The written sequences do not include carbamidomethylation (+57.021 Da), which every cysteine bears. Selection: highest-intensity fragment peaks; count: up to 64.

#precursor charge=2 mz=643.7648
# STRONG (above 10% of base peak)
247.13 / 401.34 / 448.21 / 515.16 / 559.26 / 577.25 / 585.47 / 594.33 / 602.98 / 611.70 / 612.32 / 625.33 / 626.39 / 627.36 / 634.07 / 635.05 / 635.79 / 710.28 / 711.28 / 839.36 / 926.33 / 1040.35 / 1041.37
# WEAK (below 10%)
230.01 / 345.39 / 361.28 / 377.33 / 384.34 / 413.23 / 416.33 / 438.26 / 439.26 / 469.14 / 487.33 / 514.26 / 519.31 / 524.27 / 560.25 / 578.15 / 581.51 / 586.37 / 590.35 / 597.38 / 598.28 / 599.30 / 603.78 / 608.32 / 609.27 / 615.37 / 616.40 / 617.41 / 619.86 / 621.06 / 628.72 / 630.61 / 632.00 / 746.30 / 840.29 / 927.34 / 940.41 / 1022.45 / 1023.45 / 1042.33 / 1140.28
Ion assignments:
635.05  precursor-H2O^2
1040.35  y9
710.28  y6
594.33  y10^2
1041.37  y9+i
839.36  y7
926.33  y8
247.13  b2
577.25  b5
585.47  y10-H2O^2
711.28  y6+i
448.21  b4
559.26  b5-H2O
524.27  y4
377.33  y3
840.29  y7+i
1023.45  y9-NH3
361.28  b3
1022.45  y9-H2O
1140.28  b10
927.34  y8+i
578.15  b5+i
746.30  b7-NH3
Peptide: VM(ox)NSEGEM(ox)TEK
Estimated confidence: 0.99
Formula: C49H83N13O23S2; Theoretical neutral mass: 1285.5166 Da; Explained intensity: 54%; Neutral mass: 1285.515 Da; Residues the ladder does not order: G6-E7, T9-E10

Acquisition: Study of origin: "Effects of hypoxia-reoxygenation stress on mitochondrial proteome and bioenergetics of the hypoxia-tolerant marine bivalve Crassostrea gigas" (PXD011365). The specimen is from Magallana gigas. Conditions of this sample: material: gill mitochondria; extract: phosphoprotein-enriched mitochondrial proteins. Protease for the digest: trypsin. Expect fragment mass errors of up to 0.5 m/z.